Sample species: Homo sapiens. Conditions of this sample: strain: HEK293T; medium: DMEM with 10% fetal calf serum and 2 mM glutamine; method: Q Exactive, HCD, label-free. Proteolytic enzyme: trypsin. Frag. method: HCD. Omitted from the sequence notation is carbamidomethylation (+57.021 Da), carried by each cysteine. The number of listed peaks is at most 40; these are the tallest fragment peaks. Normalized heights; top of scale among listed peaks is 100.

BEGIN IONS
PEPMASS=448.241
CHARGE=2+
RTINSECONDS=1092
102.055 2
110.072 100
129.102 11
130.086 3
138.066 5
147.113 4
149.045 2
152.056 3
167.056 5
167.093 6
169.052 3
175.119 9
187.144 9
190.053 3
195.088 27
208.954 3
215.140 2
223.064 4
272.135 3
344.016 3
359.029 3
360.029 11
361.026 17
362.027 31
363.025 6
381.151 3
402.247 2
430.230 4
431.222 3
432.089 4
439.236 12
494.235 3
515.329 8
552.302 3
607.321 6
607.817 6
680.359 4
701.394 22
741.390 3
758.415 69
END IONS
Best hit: HGGELLNR 99%
Chemical formula: C37H62N14O12
Monoisotopic mass: 894.4672 Da
Source protein: Ankyrin repeat and SAM domain-containing protein 6 (ANKS6, Q68DC2)
Residues the ladder does not order: G3-E4
Interpreted peaks: 102.055 imm(E) | 110.072 imm(H) | 167.093 a2 | 175.119 y1 | 195.088 b2 | 272.135 y2-NH3 | 381.151 b4 | 402.247 y3 | 439.236 parent-H2O²⁺ | 494.235 b5 | 515.329 y4 | 607.321 b6 | 701.394 y6 | 741.390 y7-NH3 | 758.415 y7